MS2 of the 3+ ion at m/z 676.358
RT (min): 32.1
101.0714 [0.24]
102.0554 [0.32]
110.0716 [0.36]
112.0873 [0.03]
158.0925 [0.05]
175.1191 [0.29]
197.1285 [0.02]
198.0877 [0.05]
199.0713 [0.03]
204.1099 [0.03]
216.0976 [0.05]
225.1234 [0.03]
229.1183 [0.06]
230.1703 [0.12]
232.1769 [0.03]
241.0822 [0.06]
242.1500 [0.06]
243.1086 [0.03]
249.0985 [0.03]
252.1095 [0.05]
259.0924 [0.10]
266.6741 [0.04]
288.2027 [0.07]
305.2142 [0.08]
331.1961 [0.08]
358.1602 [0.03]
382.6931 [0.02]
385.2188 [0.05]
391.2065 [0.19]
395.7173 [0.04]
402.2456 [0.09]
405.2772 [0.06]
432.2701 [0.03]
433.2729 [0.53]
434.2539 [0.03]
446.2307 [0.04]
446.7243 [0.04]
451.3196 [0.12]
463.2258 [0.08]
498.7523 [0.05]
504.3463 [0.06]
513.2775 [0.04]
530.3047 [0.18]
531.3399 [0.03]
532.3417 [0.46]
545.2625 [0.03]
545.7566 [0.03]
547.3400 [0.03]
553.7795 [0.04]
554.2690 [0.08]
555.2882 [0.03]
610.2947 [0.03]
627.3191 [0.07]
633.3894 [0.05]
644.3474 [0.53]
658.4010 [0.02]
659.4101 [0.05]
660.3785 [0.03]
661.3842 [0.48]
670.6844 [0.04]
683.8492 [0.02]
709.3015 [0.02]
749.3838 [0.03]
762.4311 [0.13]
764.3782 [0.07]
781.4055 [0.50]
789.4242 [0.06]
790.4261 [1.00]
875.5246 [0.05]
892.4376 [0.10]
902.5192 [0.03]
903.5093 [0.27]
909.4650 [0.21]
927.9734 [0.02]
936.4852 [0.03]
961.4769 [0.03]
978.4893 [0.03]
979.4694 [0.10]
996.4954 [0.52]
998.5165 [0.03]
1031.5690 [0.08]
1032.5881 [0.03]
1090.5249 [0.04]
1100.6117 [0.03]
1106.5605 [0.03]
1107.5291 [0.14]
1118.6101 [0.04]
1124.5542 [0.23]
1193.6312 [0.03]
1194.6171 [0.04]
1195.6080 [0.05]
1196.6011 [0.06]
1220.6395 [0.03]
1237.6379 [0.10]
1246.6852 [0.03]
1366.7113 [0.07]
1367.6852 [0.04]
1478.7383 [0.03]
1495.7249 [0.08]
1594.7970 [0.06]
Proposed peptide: (tmtpro)-QVEELQSQHNQNLR
Conf.: 99%
Molecular formula: C78[13C]7H140N26[15N]2O29; Monoisotopic mass: 2026.0517 Da; Intensity explained: 83%; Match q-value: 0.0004; Order not fixed by the main ion series: none
Fragment assignments: 101.0714 = immonium Q, 102.0554 = immonium E, 110.0716 = immonium H, 112.0873 = immonium R-NH3, 158.0925 = y1-NH3+, 175.1191 = y1+, 198.0877 = internal QS-H2O, 216.0976 = internal QS, 229.1183 = internal VE, 241.0822 = internal EE-H2O, 242.1500 = internal LQ, 243.1086 = internal NQ, 252.1095 = internal HN, 259.0924 = internal EE, 288.2027 = y2+, 305.2142 = tag ion, 358.1602 = internal VEE, 382.6931 = y6-NH3++, 385.2188 = y3-NH3+, 391.2065 = y6++, 402.2456 = y3+, 405.2772 = a1+, 433.2729 = b1+, 446.7243 = y7-NH3++, 498.7523 = y8++, 504.3463 = a2+, 513.2775 = y4-NH3+, 530.3047 = y4+, 532.3417 = b2+, 553.7795 = y9-H2O++, 554.2690 = y9-NH3++, 627.3191 = y5-NH3+, 633.3894 = a3+, 644.3474 = y5+, 661.3842 = b3+, 670.6844 = parent-NH3+++, 683.8492 = y11++, 749.3838 = b10++, 762.4311 = a4+, 764.3782 = y6-NH3+, 781.4055 = y6+, 790.4261 = b4+, 892.4376 = y7-NH3+, 903.5093 = b5+, 909.4650 = y7+, 978.4893 = y8-H2O+, 979.4694 = y8-NH3+, 996.4954 = y8+, 1031.5690 = b6+, 1107.5291 = y9-NH3+, 1118.6101 = b7+, 1124.5542 = y9+, 1237.6379 = y10+, 1495.7249 = y12+, 1594.7970 = y13+

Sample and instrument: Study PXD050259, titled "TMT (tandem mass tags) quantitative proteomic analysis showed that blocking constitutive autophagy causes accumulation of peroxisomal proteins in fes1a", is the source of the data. In terms of species, the sample is from Arabidopsis thaliana. Recorded for this sample: material: seedlings; medium: MS solid medium. Cleaved with trypsin. Mass spectrometer: Q Exactive HF. Fragmentation method: HCD.